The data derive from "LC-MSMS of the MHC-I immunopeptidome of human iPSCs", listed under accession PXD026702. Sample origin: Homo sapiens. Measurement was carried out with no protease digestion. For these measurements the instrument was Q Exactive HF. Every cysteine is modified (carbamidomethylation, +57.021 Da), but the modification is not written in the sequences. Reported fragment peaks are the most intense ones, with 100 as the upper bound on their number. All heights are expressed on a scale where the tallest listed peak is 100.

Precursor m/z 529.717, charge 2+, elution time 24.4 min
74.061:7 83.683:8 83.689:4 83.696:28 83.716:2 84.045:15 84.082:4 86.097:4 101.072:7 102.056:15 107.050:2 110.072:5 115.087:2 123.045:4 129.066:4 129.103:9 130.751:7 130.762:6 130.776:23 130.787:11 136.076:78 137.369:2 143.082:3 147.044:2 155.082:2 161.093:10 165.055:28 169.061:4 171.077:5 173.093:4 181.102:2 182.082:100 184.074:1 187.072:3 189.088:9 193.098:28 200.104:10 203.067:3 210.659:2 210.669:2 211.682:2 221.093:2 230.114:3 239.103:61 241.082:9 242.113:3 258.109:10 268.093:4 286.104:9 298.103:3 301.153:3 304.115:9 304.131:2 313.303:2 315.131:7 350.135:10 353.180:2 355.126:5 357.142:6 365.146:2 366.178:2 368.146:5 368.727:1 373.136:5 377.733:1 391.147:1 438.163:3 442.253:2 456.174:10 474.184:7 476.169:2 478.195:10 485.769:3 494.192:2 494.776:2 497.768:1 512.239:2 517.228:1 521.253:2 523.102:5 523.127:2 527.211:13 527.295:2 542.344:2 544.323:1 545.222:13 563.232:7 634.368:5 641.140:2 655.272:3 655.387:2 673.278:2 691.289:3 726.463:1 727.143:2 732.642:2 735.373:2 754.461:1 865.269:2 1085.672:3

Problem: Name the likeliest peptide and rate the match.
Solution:
1) TSDSTAQEGY (prob. 99%)

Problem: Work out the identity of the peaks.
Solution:
y1+: 182.08
y2+: 239.10
y3+: 368.15
b2+: 189.09
b3+: 304.12
b4+: 391.15
b6+: 563.23
b7+: 691.29
y2-H2O+: 221.09
y3-H2O+: 350.14
y4-H2O+: 478.20
b2-H2O+: 171.08
b3-H2O+: 286.10
b4-H2O+: 373.14
b5-H2O+: 474.18
b6-H2O+: 545.22
b7-H2O+: 673.28
a1+: 74.06
a2+: 161.09
int. TA-H2O: 155.08
int. EG-H2O: 169.06
int. TA: 173.09
int. EG: 187.07
int. AQ: 200.10
int. SD: 203.07
int. QE-CO: 230.11
int. QE: 258.11
int. TAQ: 301.15
int. QEG: 315.13
imm E-H2O: 84.05
imm Q: 101.07
imm E: 102.06
imm Y: 136.08

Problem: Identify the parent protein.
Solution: Semaphorin-6A (SEMA6A, Q9H2E6), residues 588 to 597.